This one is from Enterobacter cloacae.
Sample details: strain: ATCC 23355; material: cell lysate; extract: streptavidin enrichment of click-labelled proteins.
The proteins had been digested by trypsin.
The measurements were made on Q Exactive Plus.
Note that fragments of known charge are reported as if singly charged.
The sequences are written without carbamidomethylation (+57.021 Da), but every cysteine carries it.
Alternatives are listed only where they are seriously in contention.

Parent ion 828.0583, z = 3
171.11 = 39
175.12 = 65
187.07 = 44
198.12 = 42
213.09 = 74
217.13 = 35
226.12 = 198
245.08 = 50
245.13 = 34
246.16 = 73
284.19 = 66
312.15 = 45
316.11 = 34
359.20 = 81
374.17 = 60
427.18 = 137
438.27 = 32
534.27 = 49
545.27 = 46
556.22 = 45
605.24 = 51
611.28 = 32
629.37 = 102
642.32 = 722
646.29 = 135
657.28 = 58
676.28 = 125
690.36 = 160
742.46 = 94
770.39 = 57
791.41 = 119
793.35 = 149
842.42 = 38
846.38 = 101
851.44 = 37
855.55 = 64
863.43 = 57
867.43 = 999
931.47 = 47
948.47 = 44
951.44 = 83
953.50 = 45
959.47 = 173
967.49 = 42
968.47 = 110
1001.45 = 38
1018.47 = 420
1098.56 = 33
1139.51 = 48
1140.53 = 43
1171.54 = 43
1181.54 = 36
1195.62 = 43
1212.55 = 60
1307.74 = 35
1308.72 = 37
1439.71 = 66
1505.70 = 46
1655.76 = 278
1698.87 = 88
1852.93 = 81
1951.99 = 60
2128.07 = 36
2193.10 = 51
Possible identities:
- LGIPFECAAPDVDETPQPGESPR, probability 50%
- LGLPFECAAPDVDETPQPGESPR, probability 50%
Measured neutral mass: 2481.153 Da
Identified fragments under the best match: 175.12 y1, 359.20 y3, 545.27 y5, 642.32 y6, 770.39 y7, 867.43 y8, 968.47 y9, 1212.55 y11, 171.11 b2, 959.47 b9, 1171.54 b11, 1505.70 y14-H2O, 931.47 a9, 187.07 GE internal, 198.12 PQ-CO internal, 213.09 PD internal, 217.13 PF-CO internal, 226.12 PQ internal, 245.08 DE internal, 245.13 PF internal, 312.15 PDV internal, 374.17 PFE internal, 427.18 PDVD internal, 556.22 PDVDE internal, 605.24 PFECA internal, 676.28 PFECAA internal